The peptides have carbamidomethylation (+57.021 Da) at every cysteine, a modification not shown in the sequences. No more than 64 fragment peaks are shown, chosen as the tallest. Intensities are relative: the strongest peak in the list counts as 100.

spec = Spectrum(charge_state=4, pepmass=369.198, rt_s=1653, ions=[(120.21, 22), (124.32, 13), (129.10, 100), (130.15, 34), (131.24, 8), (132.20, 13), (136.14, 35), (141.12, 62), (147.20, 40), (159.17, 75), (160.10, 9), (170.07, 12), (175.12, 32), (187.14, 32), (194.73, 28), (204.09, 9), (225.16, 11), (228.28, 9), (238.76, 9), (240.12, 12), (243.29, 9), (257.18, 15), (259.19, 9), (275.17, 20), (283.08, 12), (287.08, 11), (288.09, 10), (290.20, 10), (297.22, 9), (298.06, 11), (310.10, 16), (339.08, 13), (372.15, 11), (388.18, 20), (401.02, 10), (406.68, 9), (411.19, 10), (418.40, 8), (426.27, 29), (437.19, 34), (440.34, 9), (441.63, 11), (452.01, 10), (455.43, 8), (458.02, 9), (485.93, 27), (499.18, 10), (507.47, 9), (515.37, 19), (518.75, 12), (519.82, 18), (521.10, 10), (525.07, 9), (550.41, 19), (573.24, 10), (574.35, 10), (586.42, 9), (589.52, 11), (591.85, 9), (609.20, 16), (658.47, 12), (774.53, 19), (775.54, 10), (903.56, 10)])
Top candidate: AGEWQKAEADLKK (near certain)
PTMs: none
Formula: C65H104N18O21
Calculated monoisotopic mass: 1472.7623 Da
Bonds covered: 7 of 12
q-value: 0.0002
Observed mass: 1472.763 Da
Residues whose order the peaks leave open: A1-G2, W4-Q5, A7-E8, A9-L11
Annotation:
b2	129.10
y1	147.20
immonium W	159.17
b3-H2O	240.12
y2-H2O	257.18
y2	275.17
y3 or y7^2	388.18
b4-H2O	426.27
y8^2	452.01
y5	574.35
y10^2	609.20
y7	774.53
y7 M+1	775.54

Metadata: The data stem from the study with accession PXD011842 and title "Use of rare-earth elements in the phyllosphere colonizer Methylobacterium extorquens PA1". Sample source (organism): Methylorubrum extorquens PA1. Sample conditions: strain: PA1; material: bacterial cells. The proteins underwent trypsin digestion. Recorded with HCD fragmentation (instrument: Orbitrap Fusion). Fragment m/z values are accurate only to about 0.5.